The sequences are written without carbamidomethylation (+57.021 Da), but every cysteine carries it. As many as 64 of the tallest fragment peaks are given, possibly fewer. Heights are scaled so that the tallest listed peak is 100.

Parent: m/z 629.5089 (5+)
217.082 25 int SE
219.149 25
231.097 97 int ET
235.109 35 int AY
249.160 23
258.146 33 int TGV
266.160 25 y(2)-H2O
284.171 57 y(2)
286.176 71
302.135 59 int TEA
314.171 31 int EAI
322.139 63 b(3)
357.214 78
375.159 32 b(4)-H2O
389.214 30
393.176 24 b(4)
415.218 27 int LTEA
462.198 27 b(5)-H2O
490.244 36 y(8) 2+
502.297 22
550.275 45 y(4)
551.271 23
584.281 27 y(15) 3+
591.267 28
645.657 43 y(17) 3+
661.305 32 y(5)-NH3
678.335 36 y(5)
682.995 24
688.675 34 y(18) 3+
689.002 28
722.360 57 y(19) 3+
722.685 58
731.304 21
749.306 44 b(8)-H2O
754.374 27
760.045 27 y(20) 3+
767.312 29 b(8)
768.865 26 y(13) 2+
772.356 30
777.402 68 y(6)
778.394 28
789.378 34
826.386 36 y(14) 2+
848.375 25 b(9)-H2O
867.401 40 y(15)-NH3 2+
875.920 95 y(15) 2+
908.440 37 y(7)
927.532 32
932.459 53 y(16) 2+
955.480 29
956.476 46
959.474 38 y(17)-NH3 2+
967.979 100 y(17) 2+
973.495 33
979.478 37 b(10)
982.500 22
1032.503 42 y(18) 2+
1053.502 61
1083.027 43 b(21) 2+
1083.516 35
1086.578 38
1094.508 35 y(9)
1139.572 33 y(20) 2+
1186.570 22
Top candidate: SAYASETGVLTEAIVDRNTADAMVQHEHK
Conf.: 99%
Not ruled out: none
Modified residues: none
Formula: C132H211N39O48S
Share of listed intensity explained: 66%
Bonds covered: 18 of 28
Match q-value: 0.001
Protein: ATPase family AAA domain-containing protein 3 (atad-3, Q20748)
Location: 539-567
Protein's organism: Caenorhabditis elegans
Observed mass: 3142.508 Da
Specificity: one end was not made by the enzyme

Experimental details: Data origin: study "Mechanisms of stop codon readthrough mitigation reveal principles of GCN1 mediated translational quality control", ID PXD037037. The study covers Caenorhabditis elegans and Homo sapiens. Enzyme: trypsin. Spectra were acquired by HCD fragmentation; the instrument was Q Exactive HF.